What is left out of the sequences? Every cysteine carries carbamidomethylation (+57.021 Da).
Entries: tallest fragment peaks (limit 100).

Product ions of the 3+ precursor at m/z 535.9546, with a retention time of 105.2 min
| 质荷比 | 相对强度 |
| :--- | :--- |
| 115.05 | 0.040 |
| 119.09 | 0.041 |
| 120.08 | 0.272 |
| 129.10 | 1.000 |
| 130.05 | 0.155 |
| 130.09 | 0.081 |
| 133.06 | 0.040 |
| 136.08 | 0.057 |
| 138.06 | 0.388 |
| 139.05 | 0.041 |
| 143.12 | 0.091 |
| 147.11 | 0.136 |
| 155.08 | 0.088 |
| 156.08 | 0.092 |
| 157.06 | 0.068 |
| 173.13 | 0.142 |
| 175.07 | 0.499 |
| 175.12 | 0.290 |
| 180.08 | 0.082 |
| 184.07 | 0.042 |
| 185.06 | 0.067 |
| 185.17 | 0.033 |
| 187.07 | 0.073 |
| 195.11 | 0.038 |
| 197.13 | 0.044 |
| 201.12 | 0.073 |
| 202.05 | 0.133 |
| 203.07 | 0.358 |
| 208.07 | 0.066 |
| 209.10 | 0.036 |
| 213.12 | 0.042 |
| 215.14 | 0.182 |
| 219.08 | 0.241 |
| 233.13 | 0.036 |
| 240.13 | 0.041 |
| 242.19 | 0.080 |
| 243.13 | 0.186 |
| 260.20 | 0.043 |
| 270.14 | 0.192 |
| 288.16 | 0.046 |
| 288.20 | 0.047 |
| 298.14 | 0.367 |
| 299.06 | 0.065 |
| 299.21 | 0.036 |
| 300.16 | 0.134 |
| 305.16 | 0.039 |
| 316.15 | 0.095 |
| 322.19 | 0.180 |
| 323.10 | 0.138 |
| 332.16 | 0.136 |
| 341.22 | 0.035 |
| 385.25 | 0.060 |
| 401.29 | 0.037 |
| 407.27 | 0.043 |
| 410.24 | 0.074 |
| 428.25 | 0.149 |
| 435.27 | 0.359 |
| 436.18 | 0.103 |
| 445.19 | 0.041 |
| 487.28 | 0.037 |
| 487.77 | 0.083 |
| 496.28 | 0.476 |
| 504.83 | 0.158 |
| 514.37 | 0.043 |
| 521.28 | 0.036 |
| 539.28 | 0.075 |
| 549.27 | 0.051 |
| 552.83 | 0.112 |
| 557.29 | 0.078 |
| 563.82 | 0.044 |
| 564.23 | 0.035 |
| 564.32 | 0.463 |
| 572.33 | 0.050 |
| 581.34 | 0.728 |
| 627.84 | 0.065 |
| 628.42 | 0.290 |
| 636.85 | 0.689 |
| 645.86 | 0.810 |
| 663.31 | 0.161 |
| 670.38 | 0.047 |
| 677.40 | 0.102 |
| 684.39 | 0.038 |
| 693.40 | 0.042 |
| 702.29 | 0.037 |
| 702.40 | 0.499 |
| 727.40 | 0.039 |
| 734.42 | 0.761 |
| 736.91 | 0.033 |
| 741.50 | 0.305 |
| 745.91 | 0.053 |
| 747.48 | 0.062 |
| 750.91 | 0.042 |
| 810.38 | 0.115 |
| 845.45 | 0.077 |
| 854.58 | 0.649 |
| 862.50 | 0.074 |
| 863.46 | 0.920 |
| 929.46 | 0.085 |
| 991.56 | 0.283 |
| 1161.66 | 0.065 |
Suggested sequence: DSLEGLKEGLELFR [firm, 99%]
PTMs: none; Formula: C71H116N18O24; Explained intensity: 60%; Bonds covered: 13 of 13; Order taken from the database: none
Interpreted peaks: 175.12: y1, 322.19: y2, 435.27: y3, 564.32: y4, 677.40: y5, 734.42: y6, 863.46: y7, 991.56: y8, 496.28: y8^2, 552.83: y9^2, 1161.66: y10, 581.34: y10^2, 645.86: y11^2, 702.40: y12^2, 745.91: y13^2, 203.07: b2, 316.15: b3, 445.19: b4, 929.46: b9, 305.16: y2-NH3, 845.45: y7-H2O, 487.28: y8-H2O^2, 487.77: y8-NH3^2, 572.33: y10-H2O^2, 636.85: y11-H2O^2, 693.40: y12-H2O^2, 736.91: y13-H2O^2, 185.06: b2-H2O, 298.14: b3-H2O, 175.07: a2, 288.16: a3, 173.13: int. SL-CO, 187.07: int. EG, 201.12: int. SL, 215.14: int. LE-CO, 242.19: int. LK, 243.13: int. LE, 299.21: int. GLK, 300.16: int. LEG, 428.25: int. EGLK, 120.08: immonium F

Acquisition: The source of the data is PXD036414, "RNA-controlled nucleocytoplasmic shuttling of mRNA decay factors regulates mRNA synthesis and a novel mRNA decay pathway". The sample analysed here came from Saccharomyces cerevisiae. Sample details: treatment: anti-FLAG pull-down (bait Xrn1-FLAG); extract: SDS-PAGE in-gel tryptic digest. The sample was digested using trypsin. Acquisition details: instrument Q Exactive, fragmentation HCD.